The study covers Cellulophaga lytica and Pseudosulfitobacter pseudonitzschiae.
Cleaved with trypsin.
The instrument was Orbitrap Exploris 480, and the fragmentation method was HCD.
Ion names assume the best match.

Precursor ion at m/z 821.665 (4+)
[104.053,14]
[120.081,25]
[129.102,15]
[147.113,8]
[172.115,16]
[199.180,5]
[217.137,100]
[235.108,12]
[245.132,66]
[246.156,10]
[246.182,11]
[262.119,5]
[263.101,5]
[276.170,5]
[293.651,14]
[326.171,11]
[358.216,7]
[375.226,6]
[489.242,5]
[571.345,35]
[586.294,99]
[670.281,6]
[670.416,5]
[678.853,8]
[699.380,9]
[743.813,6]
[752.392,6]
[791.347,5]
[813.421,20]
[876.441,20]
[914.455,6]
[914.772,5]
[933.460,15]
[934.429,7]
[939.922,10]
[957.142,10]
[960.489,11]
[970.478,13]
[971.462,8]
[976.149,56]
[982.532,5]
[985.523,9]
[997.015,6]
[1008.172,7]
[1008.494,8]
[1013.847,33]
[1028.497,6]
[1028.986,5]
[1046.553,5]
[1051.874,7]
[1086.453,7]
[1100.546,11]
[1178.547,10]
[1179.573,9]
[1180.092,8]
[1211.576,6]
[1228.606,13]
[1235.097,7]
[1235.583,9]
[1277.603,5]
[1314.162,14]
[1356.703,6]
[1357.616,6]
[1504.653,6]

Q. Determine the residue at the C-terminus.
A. Lysine, K.

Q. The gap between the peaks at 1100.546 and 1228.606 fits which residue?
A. It works out to 128.060, which fits glutamine (Q) (residue mass 128.059).

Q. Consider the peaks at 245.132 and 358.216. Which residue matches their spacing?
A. Taking the difference yields 113.084, in agreement with leucine or isoleucine (L/I), residue mass 113.084.

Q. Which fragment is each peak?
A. 147.113 y1; 246.182 y2; 375.226 y3; 571.345 y5; 670.416 y6; 985.523 y9; 1100.546 y10; 1228.606 y11; 1356.703 y12; 678.853 y12^2+; 752.392 y13^2+; 997.015 y18^2+; 1046.553 y19^2+; 1314.162 y24^2+; 876.441 y24^3+; 914.455 y25^3+; 933.460 y26^3+; 957.142 y27^3+; 976.149 y28^3+; 1013.847 y29^3+; 245.132 b2; 358.216 b3; 970.478 b28^3+; 129.102 y1-H2O; 1211.576 y11-NH3; 217.137 a2; 276.170 int FK; 326.171 int EVP; 104.053 immonium M; 120.081 immonium F

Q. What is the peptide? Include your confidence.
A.
  MLIGAGNPGDHEVAGTLFFKQDGEEVPVEVK (99%)
Another precursor seems to contribute: DFEGTTHPNSPSSFFNIPAGDAR/3 at m/z 822.04, with 246.156 y2; 263.101 b2; 489.242 y5; 586.294 y6; 699.380 y7; 813.421 y8; 960.489 y9; 1086.453 b10